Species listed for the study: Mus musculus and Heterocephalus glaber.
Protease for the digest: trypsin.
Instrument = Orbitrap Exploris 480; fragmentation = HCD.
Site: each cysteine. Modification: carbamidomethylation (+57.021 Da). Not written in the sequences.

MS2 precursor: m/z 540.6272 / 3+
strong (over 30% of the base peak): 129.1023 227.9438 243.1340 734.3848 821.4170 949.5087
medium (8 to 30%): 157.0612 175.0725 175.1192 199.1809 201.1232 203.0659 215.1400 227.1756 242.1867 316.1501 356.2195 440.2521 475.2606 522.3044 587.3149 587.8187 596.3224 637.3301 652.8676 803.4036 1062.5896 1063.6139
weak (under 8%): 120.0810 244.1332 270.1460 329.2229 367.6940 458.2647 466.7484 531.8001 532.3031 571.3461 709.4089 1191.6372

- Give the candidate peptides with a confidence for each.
  SDIIEIKSPDTFVR [very strong]

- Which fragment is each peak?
  y1 (175.12) | y4 (522.30) | y5 (637.33) | y6 (734.38) | y6++ (367.69) | y7 (821.42) | y8 (949.51) | y8++ (475.26) | y9 (1062.59) | y9++ (531.80) | y10 (1191.64) | y10++ (596.32) | y11++ (652.87) | y12++ (709.41) | b2 (203.07) | b3 (316.15) | y7-H2O (803.40) | y8-NH3++ (466.75) | y10-H2O++ (587.31) | a2 (175.07) | int II-CO (199.18) | int IE-CO (215.14) | int II (227.18) | int IK (242.19) | int IE (243.13) | int IIE (356.22) | int EIKS (458.26) | F immonium (120.08) | y9++ 13C (532.30) | y10-H2O++ 13C (587.82)

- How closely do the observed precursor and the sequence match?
  By calculation the m/z is 540.6262, which means an error of +1.9 ppm.